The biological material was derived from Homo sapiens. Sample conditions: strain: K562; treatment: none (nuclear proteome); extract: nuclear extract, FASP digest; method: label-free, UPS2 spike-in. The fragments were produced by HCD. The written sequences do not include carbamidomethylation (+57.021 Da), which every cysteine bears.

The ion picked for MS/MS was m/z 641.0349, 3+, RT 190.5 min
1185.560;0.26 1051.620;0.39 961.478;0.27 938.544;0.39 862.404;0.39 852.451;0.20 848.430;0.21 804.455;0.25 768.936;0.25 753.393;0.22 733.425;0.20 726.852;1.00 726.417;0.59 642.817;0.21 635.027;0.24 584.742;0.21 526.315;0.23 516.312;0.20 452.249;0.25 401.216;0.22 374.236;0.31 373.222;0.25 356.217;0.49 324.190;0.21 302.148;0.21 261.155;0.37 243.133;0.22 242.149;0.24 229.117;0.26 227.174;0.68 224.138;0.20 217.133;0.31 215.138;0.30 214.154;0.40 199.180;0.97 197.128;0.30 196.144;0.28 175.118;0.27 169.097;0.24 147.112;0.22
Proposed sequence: QLVEPFGVISNHLILNK
Probability correct: 0.90
Other possibilities: n/a
PTMs: none
Elemental formula: C89H145N23O24
Theoretical neutral mass: 1920.0833 Da
Error: -0.2 ppm
Organism: Homo sapiens
Order taken from the database: Q1-L2, V3-E4, P5-V8, S10-I14
Matched peaks:
ion	m/z
y1	147.112
a2	214.154
b2-H2O	224.138
b2	242.149
y2	261.155
int. PFG	302.148
b3-NH3	324.190
y3	374.236
int. PFGV	401.216
b4-H2O	452.249
y9++	526.315
p-H2O+++	635.027
y13++	726.417
b7-H2O	753.393
b8-H2O	852.451
y8	938.544
y9	1051.620